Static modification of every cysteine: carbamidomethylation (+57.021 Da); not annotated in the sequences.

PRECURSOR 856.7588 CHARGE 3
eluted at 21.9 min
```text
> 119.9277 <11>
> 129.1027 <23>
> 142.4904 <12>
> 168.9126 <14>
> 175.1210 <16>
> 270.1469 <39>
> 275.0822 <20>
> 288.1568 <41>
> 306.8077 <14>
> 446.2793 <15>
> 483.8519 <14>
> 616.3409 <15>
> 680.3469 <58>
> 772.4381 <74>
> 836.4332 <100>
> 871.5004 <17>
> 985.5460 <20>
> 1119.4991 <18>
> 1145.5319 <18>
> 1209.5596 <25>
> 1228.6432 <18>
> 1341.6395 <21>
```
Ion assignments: 175.1210 [y1+] | 270.1469 [b3-H2O+] | 275.0822 [int CN] | 288.1568 [b3+] | 446.2793 [y4+] | 616.3409 [y6-CH4SO+] | 680.3469 [y6+] | 772.4381 [y8-CH4SO+] | 836.4332 [y8+] | 871.5004 [y9-CH4SO+] | 985.5460 [y10-CH4SO+] | 1209.5596 [y11+] | 1228.6432 [b11+]
Peptide matches:
* SSIINSLKQEQMCNVGVSM[Oxidation]GLTR (90%)
Modifications: oxidation on M19
Formula: C104H182N32O37S3
Theoretical neutral mass: 2567.2506 Da
Cleavages seen: 7 of 22
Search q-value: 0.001
Protein match: Guanine nucleotide-binding protein-like 3 (GNL3, Q9BVP2)
Protein positions: 268-290
Protein's organism: Homo sapiens
Neutral mass: 2567.255 Da

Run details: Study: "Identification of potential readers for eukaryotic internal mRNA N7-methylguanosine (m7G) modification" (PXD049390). Sample origin: Homo sapiens. Peptides were produced with trypsin as the protease. Mass spectrometer: Orbitrap Fusion Lumos.